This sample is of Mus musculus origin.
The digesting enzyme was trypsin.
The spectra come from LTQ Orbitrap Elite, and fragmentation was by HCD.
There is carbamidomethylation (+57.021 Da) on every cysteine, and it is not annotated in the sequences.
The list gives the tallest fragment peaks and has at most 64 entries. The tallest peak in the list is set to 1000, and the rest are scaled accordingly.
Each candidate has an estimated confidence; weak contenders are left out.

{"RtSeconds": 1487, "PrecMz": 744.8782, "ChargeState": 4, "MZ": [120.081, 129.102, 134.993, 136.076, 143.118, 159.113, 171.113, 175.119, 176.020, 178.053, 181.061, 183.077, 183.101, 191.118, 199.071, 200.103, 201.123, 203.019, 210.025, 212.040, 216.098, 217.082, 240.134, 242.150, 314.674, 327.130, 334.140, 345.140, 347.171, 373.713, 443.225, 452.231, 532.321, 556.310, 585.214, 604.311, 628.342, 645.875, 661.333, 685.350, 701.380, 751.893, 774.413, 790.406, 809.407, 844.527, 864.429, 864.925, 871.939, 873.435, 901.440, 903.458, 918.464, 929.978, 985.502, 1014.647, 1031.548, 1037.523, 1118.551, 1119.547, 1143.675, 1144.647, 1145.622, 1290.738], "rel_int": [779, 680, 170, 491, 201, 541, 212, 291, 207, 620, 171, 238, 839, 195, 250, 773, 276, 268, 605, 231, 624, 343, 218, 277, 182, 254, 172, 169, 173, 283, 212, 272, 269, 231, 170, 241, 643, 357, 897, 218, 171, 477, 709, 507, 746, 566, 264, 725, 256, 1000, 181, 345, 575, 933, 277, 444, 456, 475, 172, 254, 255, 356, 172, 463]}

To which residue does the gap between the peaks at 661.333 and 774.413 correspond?
For a gap of 113.080, the match is leucine or isoleucine (L/I), with residue mass 113.084.

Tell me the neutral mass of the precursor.
2975.484 Da; that is (m/z − 1.00728) times 4.

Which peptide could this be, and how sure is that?
FAKDAAGLESQLQDTQELLQEETRQK
Confidence: 99%

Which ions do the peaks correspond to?
873.435 y(14)(2+), 929.978 y(15)(2+), 661.333 b(7), 120.081 F immonium, 200.103 int. AAG, 809.407 y(13)(2+), 864.925 y(14)-NH3(2+), 774.413 b(8), 129.102 y(1)-H2O, 628.342 y(10)-H2O(2+), 216.098 int. SQ, 918.464 y(7), 790.406 y(6), 751.893 y(12)(2+), 1037.523 y(17)(2+), 1031.548 y(8), 903.458 b(9), 217.082 int. ES, 242.150 int. QL, 985.502 y(16)-NH3(2+), 452.231 b(9)(2+), 532.321 y(4), 864.429 y(14)-H2O(2+), 327.130 int. ESQ-H2O, 199.071 int. ES-H2O, 604.311 b(6), 443.225 b(9)-H2O(2+), 171.113 int. GL, 143.118 int. GL-CO, 191.118 a(2), 901.440 b(24)(3+), 1118.551 b(11), 345.140 int. ESQ

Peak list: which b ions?
b6, b7, b8, b9, b11 and b24.

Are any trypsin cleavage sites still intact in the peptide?
After K3 and R24; 2 in total.

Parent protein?
Myosin-10 (Myh10, Q61879), residues 1306 to 1331.